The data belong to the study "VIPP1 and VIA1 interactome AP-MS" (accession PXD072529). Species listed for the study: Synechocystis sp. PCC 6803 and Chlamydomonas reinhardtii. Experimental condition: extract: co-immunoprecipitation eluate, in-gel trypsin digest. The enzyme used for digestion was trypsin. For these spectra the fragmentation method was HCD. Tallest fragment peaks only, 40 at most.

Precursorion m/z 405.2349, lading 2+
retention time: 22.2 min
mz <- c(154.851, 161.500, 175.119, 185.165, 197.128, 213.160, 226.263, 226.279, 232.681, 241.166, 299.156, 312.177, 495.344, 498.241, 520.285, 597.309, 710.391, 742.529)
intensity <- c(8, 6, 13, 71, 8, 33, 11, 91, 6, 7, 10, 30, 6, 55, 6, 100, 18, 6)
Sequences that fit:
- VLVGEHR	almost certain, 99%
Error: -0.4 ppm; Bond coverage: 5 of 6; Protein: Nucleolar GTP-binding protein 1 (CHLRE_10g459500v5, A0A2K3DBT0); Location: 525-531; Species: Chlamydomonas reinhardtii; Observed mass: 808.455 Da; Order not fixed by the main ion series: G4-E5
Peaks accounted for: [(175.12, "y1"), (312.18, "y2"), (498.24, "y4"), (597.31, "y5"), (299.16, "y5^2+"), (710.39, "y6"), (213.16, "b2"), (185.17, "a2")]